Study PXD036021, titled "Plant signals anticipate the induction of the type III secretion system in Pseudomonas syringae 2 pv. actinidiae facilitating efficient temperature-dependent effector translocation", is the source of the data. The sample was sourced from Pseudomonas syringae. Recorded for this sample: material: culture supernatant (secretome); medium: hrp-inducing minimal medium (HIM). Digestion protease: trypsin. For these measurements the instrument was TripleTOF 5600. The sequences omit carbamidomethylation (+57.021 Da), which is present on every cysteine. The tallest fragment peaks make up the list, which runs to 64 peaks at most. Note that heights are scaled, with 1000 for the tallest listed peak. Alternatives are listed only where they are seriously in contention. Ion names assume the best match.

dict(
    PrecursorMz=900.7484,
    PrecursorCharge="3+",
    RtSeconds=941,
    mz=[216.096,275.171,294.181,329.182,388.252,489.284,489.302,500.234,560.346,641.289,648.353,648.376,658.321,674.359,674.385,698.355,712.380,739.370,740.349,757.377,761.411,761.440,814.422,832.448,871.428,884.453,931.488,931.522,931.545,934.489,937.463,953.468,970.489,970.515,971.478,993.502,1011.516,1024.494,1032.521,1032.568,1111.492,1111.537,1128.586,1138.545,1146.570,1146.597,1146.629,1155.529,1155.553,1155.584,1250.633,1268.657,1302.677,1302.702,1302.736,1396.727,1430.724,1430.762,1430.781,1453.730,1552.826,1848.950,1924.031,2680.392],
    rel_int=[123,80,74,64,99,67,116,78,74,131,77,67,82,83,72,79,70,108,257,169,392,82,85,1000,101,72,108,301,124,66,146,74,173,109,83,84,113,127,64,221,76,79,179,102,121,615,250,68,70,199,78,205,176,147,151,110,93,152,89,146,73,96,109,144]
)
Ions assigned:
- y9, 937.46
- y10, 1024.49
- y11, 1111.54
- y2, 294.18
- y6, 648.38
Peptide matches:
1. VSMNASDATIEELNNSSSDSPASVFK: 60%